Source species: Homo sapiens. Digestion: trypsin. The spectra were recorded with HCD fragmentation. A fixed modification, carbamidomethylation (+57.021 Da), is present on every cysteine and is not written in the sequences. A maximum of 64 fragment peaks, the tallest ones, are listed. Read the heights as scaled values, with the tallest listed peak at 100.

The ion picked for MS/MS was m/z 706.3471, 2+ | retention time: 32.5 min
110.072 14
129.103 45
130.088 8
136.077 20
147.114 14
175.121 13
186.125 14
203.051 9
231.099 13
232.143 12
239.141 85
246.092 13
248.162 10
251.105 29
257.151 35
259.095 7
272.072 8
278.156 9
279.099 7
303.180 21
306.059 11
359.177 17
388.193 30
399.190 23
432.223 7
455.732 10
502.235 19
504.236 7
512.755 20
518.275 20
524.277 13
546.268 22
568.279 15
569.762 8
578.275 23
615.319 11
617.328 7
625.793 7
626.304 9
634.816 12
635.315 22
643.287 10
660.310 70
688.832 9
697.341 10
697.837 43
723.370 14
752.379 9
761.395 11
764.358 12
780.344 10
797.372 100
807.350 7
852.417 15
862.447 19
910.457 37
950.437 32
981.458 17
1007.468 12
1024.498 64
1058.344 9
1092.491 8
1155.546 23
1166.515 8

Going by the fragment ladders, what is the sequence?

Precursor (2+) at m/z 706.3471: neutral mass 1410.680 Da.

Series: y; read from: C-terminus; start: water plus a proton (19.018):
y1 175.121: +156.103 = R
y2 232.143: +57.022 = G
y3 303.180: +71.037 = A
y4 432.223: +129.043 = E
y5 546.268: +114.045 = N
y6 660.310: +114.042 = N
y7 797.372: +137.062 = H
y8 910.457: +113.085 = L/I
y9 1024.498: +114.041 = N
y10 1155.546: +131.048 = M
How far from the last y ion to MH+? 256.14 = a gap consistent with K + Q

With a proton (1.007) as the starting point, the b ladder from the N-terminus reads:
b2 257.151: +256.144 = a gap consistent with K + Q
b3 388.193: +131.042 = M
b4 502.235: +114.042 = N
b5 615.319: +113.084 = L/I
b6 752.379: +137.060 = H

The steps fix <256.144>MNLHNNEAGR, where a mass stands for residues that they leave open. Each L may be isoleucine.

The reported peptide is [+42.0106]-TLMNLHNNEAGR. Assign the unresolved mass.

- [+42.0106]-TL: calculated 256.142, observed 256.144
The whole peptide comes to 1410.667 Da, against 1410.680 measured.

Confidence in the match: very strong, 99%
Explained peaks:
m/z 175.121: y1
m/z 232.143: y2
m/z 303.180: y3
m/z 432.223: y4
m/z 546.268: y5
m/z 660.310: y6
m/z 797.372: y7
m/z 399.190: y7²⁺
m/z 910.457: y8
m/z 455.732: y8²⁺
m/z 1024.498: y9
m/z 512.755: y9²⁺
m/z 1155.546: y10
m/z 578.275: y10²⁺
m/z 634.816: y11²⁺
m/z 257.151: b2
m/z 388.193: b3
m/z 502.235: b4
m/z 615.319: b5
m/z 752.379: b6
m/z 643.287: y6-NH3
m/z 780.344: y7-NH3
m/z 1007.468: y9-NH3
m/z 504.236: y9-NH3²⁺
m/z 569.762: y10-NH3²⁺
m/z 626.304: y11-NH3²⁺
m/z 239.141: b2-H2O
m/z 1092.491: b9-NH3
m/z 697.341: parent-H2O²⁺
m/z 697.837: parent-NH3²⁺
m/z 246.092: internal-MN
m/z 359.177: internal-LMN
m/z 110.072: imm H